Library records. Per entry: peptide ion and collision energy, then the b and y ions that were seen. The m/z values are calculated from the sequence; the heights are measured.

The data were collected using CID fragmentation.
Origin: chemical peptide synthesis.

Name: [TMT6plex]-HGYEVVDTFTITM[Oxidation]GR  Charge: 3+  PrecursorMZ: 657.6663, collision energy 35
212.629; 25 "b2(2+)" | 232.140; 126 "y2" | 294.161; 25 "b3(2+)" | 297.157; 13 "y5(2+)" | 347.681; 13 "y6(2+)"
358.682; 126 "b4(2+)" | 367.229; 38 "b1" | 379.176; 215 "y3" | 408.216; 316 "b5(2+)" | 421.215; 51 "y7(2+)"
424.251; 63 "b2" | 457.750; 228 "b6(2+)" | 471.739; 63 "y8(2+)" | 480.223; 531 "y4" | 515.264; 354 "b7(2+)"
529.253; 114 "y9(2+)" | 565.788; 468 "b8(2+)" | 578.787; 177 "y10(2+)" | 587.314; 126 "b3" | 593.308; 405 "y5"
628.321; 266 "y11(2+)" | 639.322; 999 "b9(2+)" | 689.846; 417 "b10(2+)" | 692.842; 177 "y12(2+)" | 694.355; 544 "y6"
716.357; 101 "b4" | 746.388; 253 "b11(2+)" | 774.374; 51 "y13(2+)" | 796.912; 544 "b12(2+)" | 802.885; 63 "y14(2+)"
815.425; 139 "b5" | 841.424; 645 "y7" | 870.429; 885 "b13(2+)" | 898.940; 354 "b14(2+)" | 914.493; 114 "b6"
942.471; 63 "y8" | 1029.520; 38 "b7" | 1057.498; 114 "y9" | 1130.568; 25 "b8" | 1156.567; 152 "y10"

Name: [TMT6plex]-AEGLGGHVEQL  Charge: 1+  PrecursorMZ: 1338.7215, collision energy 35
430.250; 70 "b2" | 487.271; 90 "b3" | 600.355; 180 "b4" | 625.330; 30 "y5" | 657.377; 180 "b5"
682.352; 20 "y6" | 714.398; 240 "b6" | 739.373; 90 "y7" | 851.457; 919 "b7" | 852.457; 70 "y8"
909.479; 250 "y9" | 950.526; 759 "b8" | 1038.521; 140 "y10" | 1079.568; 959 "b9" | 1207.627; 999 "b10"

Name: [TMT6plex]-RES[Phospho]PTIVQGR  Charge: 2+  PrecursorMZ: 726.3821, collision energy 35
232.140; 30 "y2" | 360.199; 80 "y3" | 386.271; 250 "b1" | 459.267; 250 "y4" | 469.229; 20 "y8(2+)"
497.252; 20 "b6(2+)" | 515.314; 260 "b2" | 533.750; 40 "y9(2+)" | 572.352; 150 "y5" | 610.816; 40 "b8(2+)"
639.326; 30 "b9(2+)" | 673.399; 60 "y6" | 682.312; 100 "b3" | 770.452; 999 "y7" | 880.413; 10 "b5"
937.450; 180 "y8" | 993.497; 90 "b6" | 1066.493; 30 "y9" | 1092.565; 70 "b7" | 1220.624; 40 "b8"
1277.645; 30 "b9"

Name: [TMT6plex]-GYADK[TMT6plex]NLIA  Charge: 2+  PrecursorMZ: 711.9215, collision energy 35
287.192; 20 "b1" | 430.266; 20 "y4" | 450.255; 40 "b2" | 451.779; 10 "y6(2+)" | 487.298; 20 "y7(2+)"
497.292; 50 "b5(2+)" | 521.292; 30 "b3" | 554.314; 170 "b6(2+)" | 610.856; 819 "b7(2+)" | 636.319; 380 "b4"
667.398; 999 "b8(2+)" | 787.524; 320 "y5" | 902.551; 30 "y6" | 973.588; 40 "y7" | 1136.651; 20 "y8"

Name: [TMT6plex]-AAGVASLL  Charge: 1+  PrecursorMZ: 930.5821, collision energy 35
301.207; 20 "b1" | 372.244; 40 "b2" | 429.266; 50 "b3" | 502.324; 20 "y5" | 528.334; 140 "b4"
559.345; 10 "y6" | 599.371; 130 "b5" | 630.382; 20 "y7" | 686.403; 390 "b6" | 799.488; 999 "b7"

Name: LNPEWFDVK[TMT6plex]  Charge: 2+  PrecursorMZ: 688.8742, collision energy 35
376.276; 110 "y1" | 454.230; 20 "b4" | 475.344; 50 "y2" | 575.311; 999 "y7(2+)" | 590.371; 70 "y3"
632.332; 80 "y8(2+)" | 640.309; 50 "b5" | 737.440; 120 "y4" | 787.377; 30 "b6" | 902.404; 20 "b7"
923.519; 70 "y5" | 1001.473; 50 "b8" | 1149.614; 40 "y7"

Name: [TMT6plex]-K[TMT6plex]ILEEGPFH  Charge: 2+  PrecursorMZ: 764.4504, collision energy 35
303.145; 30 "y2" | 400.198; 60 "y3" | 457.219; 250 "y4" | 471.823; 100 "b4(2+)" | 536.344; 240 "b5(2+)"
564.855; 290 "b6(2+)" | 586.262; 110 "y5" | 587.428; 180 "b1" | 613.381; 310 "b7(2+)" | 686.916; 999 "b8(2+)"
700.512; 130 "b2" | 715.305; 90 "y6" | 813.596; 140 "b3" | 828.389; 60 "y7" | 941.473; 110 "y8"
942.639; 430 "b4" | 1071.681; 509 "b5" | 1128.703; 220 "b6" | 1225.756; 20 "b7" | 1372.824; 390 "b8"

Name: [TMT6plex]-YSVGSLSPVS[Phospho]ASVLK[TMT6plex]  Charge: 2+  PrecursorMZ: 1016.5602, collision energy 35
376.276; 270 "y1" | 393.234; 40 "b1" | 480.266; 50 "b2" | 489.360; 150 "y2" | 506.786; 10 "y7(2+)"
579.334; 70 "b3" | 588.428; 40 "y3" | 598.828; 10 "y9(2+)" | 636.355; 70 "b4" | 675.460; 100 "y4"
698.886; 30 "y11(2+)" | 723.387; 100 "b5" | 727.397; 40 "y12(2+)" | 746.497; 170 "y5" | 820.447; 50 "y14(2+)"
836.472; 230 "b6" | 913.496; 250 "y6" | 923.504; 999 "b7" | 1109.617; 130 "y8" | 1119.625; 70 "b9"
1196.649; 80 "y9" | 1286.623; 20 "b10" | 1309.733; 20 "y10" | 1357.660; 20 "b11" | 1396.765; 30 "y11"
1444.692; 30 "b12" | 1453.786; 40 "y12" | 1543.761; 30 "b13" | 1552.855; 10 "y13" | 1639.887; 50 "y14"
1656.845; 60 "b14"

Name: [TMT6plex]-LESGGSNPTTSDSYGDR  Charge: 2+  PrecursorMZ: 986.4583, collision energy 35
343.254; 60 "b1" | 347.167; 12 "y3" | 472.297; 241 "b2" | 510.231; 36 "y4" | 559.329; 96 "b3"
597.263; 999 "y5" | 616.350; 84 "b4" | 673.372; 72 "b5" | 712.290; 60 "y6" | 760.404; 132 "b6"
799.322; 108 "y7" | 874.447; 578 "b7" | 900.369; 84 "y8" | 971.500; 48 "b8" | 1001.417; 36 "y9"
1072.547; 84 "b9" | 1098.470; 385 "y10" | 1173.595; 84 "b10" | 1212.513; 84 "y11" | 1260.627; 36 "b11"
1299.545; 48 "y12" | 1356.566; 96 "y13" | 1375.654; 975 "b12" | 1413.588; 120 "y14" | 1462.686; 48 "b13"
1500.620; 289 "y15" | 1625.749; 36 "b14" | 1629.662; 169 "y16" | 1682.771; 12 "b15" | 1797.798; 385 "b16"

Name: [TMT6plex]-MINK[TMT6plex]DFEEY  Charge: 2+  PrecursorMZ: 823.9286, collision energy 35
361.211; 80 "b1" | 473.301; 60 "b4(2+)" | 474.295; 70 "b2" | 530.263; 60 "y6(2+)" | 530.815; 999 "b5(2+)"
587.235; 30 "y4" | 588.338; 40 "b3" | 604.349; 90 "b6(2+)" | 668.870; 669 "b7(2+)" | 702.262; 10 "y5"
733.392; 689 "b8(2+)" | 945.596; 10 "b4" | 1059.520; 40 "y6" | 1060.623; 50 "b5" | 1173.562; 120 "y7"
1207.691; 10 "b6" | 1286.647; 90 "y8" | 1336.734; 10 "b7"